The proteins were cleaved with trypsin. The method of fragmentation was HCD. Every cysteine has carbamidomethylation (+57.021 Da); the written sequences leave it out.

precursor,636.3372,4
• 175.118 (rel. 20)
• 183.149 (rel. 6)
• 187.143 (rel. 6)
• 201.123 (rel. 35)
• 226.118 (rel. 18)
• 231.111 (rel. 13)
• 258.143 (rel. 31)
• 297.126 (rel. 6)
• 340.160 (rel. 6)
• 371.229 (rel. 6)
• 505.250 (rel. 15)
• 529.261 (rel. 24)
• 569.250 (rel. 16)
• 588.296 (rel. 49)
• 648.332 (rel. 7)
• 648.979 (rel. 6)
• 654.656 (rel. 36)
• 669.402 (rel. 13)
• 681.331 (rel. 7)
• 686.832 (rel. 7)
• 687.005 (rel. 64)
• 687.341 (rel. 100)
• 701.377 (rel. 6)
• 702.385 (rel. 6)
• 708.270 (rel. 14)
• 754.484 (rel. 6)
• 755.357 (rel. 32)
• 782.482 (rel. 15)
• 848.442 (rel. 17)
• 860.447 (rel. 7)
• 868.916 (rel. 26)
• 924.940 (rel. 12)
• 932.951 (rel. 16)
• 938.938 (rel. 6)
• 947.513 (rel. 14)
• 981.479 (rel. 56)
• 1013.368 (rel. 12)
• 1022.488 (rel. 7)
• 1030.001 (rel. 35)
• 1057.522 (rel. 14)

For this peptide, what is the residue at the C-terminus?
Arginine (R).

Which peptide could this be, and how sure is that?
- TVGLLPPQNIHISDEWYTRFR | 99%

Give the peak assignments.
175.118,y1
1057.522,y7
529.261,y7(2+)
686.832,y10(2+)
755.357,y11(2+)
868.916,y13(2+)
932.951,y14(2+)
981.479,y15(2+)
654.656,y15(3+)
1030.001,y16(2+)
687.005,y16(3+)
201.123,b2
258.143,b3
371.229,b4
226.118,internal PQ
340.160,internal PQN
687.341,y16(3+) iso1

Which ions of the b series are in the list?
b2, b3 and b4.